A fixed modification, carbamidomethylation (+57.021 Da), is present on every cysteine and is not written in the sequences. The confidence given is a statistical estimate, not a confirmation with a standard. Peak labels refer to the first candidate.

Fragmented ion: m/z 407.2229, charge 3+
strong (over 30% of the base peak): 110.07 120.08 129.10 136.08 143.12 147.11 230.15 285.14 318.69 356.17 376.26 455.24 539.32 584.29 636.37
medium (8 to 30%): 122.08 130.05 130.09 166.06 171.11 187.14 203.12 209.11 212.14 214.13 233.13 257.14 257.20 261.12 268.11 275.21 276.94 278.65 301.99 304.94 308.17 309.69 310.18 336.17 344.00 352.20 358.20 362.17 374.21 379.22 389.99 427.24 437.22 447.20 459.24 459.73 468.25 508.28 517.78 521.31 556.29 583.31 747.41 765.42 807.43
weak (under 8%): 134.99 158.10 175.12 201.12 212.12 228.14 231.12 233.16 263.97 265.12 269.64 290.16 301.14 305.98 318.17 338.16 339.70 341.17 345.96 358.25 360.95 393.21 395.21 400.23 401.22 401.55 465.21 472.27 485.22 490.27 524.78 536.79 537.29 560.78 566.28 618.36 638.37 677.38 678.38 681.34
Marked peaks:
* 147.11 = y1 +K
* 275.21 = y2 +K
* 376.26 = y3 +T
* 539.32 = y4 +Y
* 636.37 = y5 +P
* 318.69 = y5^2
* 765.42 = y6 +E
* 536.79 = y9^2 +HAV
* 358.20 = y9^3
* 285.14 = b2 +FH
* 356.17 = b3 +A
* 455.24 = b4 +V
* 584.29 = b5 +E
* 681.34 = b6 +P
* 341.17 = b6^2
* 129.10 = y1-H2O
* 130.09 = y1-NH3
* 257.20 = y2-H2O
* 358.25 = y3-H2O
* 521.31 = y4-H2O
* 618.36 = y5-H2O
* 309.69 = y5-H2O^2
* 310.18 = y5-NH3^2
* 747.41 = y6-H2O
* 374.21 = y6-H2O^2
* 338.16 = b3-H2O
* 566.28 = b5-H2O
* 257.14 = a2
* 427.24 = a4
* 556.29 = a5
* 401.22 = prec-H2O^3
* 143.12 = AV-CO internal
* 171.11 = AV internal
* 212.14 = TK-H2O internal
* 230.15 = TK internal
* 233.13 = PY-CO internal
* 261.12 = PY internal
* 265.12 = YT internal
* 308.17 = HAV internal
* 362.17 = PYT internal
* 393.21 = YTK internal
* 437.22 = HAVE internal
* 490.27 = PYTK internal
* 110.07 = imm H
* 120.08 = imm F
* 136.08 = imm Y
* 401.55 = prec-H2O^3 isotope
* 537.29 = y9^2 isotope
Interpretation: FHAVEPYTKK
Match confidence: 99%
Elemental formula: C58H86N14O15 | Calculated monoisotopic mass: 1218.6397 Da | Precursor error: +5.9 ppm | Matched intensity: 71% | Protein match: Signal transducer and activator of transcription 1-alpha/beta (STAT1, P42224) | Position in protein: 628-637 | Residues whose order the peaks leave open: none

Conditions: Species: Homo sapiens. MS2 fragmentation method: HCD.